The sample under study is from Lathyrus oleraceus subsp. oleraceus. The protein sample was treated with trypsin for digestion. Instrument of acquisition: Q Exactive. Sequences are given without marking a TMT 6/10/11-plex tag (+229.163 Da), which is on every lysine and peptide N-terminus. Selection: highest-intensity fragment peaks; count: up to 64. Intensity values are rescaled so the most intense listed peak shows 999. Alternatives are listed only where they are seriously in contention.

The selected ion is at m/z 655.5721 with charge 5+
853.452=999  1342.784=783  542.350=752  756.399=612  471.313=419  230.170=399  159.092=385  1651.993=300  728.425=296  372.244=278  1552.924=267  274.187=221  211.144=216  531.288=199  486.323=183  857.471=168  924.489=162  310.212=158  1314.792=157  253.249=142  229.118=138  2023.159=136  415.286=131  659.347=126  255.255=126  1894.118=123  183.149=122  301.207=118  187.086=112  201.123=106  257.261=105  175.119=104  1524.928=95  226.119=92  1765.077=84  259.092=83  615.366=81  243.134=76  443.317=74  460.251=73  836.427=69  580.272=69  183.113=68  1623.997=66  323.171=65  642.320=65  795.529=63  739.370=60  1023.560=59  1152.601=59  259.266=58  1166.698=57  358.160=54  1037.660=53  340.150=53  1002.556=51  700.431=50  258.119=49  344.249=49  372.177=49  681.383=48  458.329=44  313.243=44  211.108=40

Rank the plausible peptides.
AAVAWEAGKPLVIEEVEVAPPQAGEVR
Probability correct: 99%

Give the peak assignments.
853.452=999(y8)  1342.784=783(b9)  542.350=752(b4)  756.399=612(y7)  471.313=419(b3)  230.170=399(cleaved tag)  159.092=385(immonium W)  1651.993=300(b12)  728.425=296(b5)  372.244=278(b2)  1552.924=267(b11)  274.187=221(y2)  211.144=216(internal PL)  531.288=199(y5)  486.323=183(internal AGK)  857.471=168(b6)  924.489=162(y9)  310.212=158(internal PLV)  1314.792=157(a9)  253.249=142(n/a)  229.118=138(internal EV)  2023.159=136(b15)  415.286=131(internal GK)  659.347=126(y6)  255.255=126(n/a)  1894.118=123(b14)  183.149=122(internal PL-28)  301.207=118(b1)  187.086=112(n/a)  201.123=106(internal EV-28)  257.261=105(n/a)  175.119=104(y1)  1524.928=95(a11)  226.119=92(internal PQ)  1765.077=84(b13)  259.092=83(internal EE)  615.366=81(internal EAGK)  243.134=76(internal IE)  443.317=74(a3)  460.251=73(y4)  836.427=69(y8-17)  580.272=69(internal PPQAGE)  183.113=68(n/a)  1623.997=66(a12)  323.171=65(internal PPQ)  642.320=65(y6-17)  795.529=63(n/a)  739.370=60(y7-17)  1023.560=59(y10)  1152.601=59(y11)  259.266=58(n/a)  1166.698=57(n/a)  358.160=54(internal EEV)  1037.660=53(n/a)  340.150=53(internal EEV-18)  1002.556=51(n/a)  700.431=50(a5)  258.119=49(n/a)  344.249=49(a2)  372.177=49(internal IEE)  681.383=48(internal PLVIEE)  458.329=44(n/a)  313.243=44(n/a)  211.108=40(internal EV-18)

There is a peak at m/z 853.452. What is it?
For m/z 853.452, the assignment is y8: the last 8 residues (PPQAGEVR), charge 1+.

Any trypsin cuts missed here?
Missed sites: 0.

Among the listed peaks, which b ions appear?
b1, b2, b3, b4, b5, b6, b9, b11, b12, b13, b14 and b15.